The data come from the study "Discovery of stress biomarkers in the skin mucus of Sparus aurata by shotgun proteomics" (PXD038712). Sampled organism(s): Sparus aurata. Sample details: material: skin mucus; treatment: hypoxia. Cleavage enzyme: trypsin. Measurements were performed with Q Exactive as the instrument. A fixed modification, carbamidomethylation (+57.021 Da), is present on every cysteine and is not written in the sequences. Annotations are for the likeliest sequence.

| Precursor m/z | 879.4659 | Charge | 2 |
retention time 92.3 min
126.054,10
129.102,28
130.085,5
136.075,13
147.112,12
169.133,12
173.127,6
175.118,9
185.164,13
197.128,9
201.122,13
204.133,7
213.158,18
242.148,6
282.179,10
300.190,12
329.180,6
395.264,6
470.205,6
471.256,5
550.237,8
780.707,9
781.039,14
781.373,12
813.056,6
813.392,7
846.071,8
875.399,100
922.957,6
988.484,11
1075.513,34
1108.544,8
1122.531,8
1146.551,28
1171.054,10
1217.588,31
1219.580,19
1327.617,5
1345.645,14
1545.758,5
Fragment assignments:
- int PV-CO, 169.133
- int LS-CO, 173.127
- y1, 175.118
- a2, 185.164
- int PV, 197.128
- int LS, 201.122
- b2, 213.158
- int LQ, 242.148
- b3-H2O, 282.179
- b3, 300.190
- int SLQ, 329.180
- b4-H2O, 395.264
- y4, 550.237
- y7, 875.399
- y8, 988.484
- y9, 1075.513
- y10, 1146.551
- y11, 1217.588
- y12, 1345.645
- y14, 1545.758
Candidate sequences:
#1 VLSLQAASIPVECSQR - 99%
Formula: C74H128N22O25S
Precursor error: +1.7 ppm
Matched intensity: 64%
Bonds covered: 10 of 15
Taxon: Sparus aurata
Precursor neutral mass: 1756.917 Da
Order not shown by the fragments: V1-L2, P10-E12, C13-Q15